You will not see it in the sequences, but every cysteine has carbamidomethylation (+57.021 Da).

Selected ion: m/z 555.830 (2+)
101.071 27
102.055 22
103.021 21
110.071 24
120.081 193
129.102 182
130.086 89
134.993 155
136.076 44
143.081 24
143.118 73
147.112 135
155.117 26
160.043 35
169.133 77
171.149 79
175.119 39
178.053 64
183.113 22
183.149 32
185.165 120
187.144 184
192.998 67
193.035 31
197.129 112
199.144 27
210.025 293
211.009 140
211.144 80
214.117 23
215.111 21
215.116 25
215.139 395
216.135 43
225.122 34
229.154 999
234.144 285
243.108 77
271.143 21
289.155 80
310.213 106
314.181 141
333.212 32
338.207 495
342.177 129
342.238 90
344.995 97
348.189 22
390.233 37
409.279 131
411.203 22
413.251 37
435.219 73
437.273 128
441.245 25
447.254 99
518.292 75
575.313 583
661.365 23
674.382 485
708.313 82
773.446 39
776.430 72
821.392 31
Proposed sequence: (pyro)-QLLVVGAGGVSK
Match confidence: high
Chemical formula: C50H87N13O15
Theoretical neutral mass: 1109.6445 Da
Matched intensity: 43%
From protein: Carnosine synthase 1 (CARNS1, A5YM72)
Taxon: Homo sapiens
Residues whose order the peaks leave open: Q1-L2
Interpreted peaks: y7+ at 575.313, b3+ at 338.207, y8+ at 674.382, y2+ at 234.144, y1-H2O+ at 129.102, y1+ at 147.112, a4+ at 409.279, b4+ at 437.273, a2+ at 197.129, a3+ at 310.213, y5+ at 447.254, y1-NH3+ at 130.086, int. GAGG at 243.108, y6+ at 518.292, y2-H2O+ at 216.135, y9+ at 773.446, y4+ at 390.233, b2+ at 225.122, y3+ at 333.212, immonium Q at 101.071, int. GGV at 214.117

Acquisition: Sampled organism(s): Homo sapiens. Experimental condition: run type: fraction series; material: post-mortem brain tissue; clinical group: dementia; fraction: ERLIC fraction 05. The proteins had been digested by trypsin. Precursor fragmentation: HCD.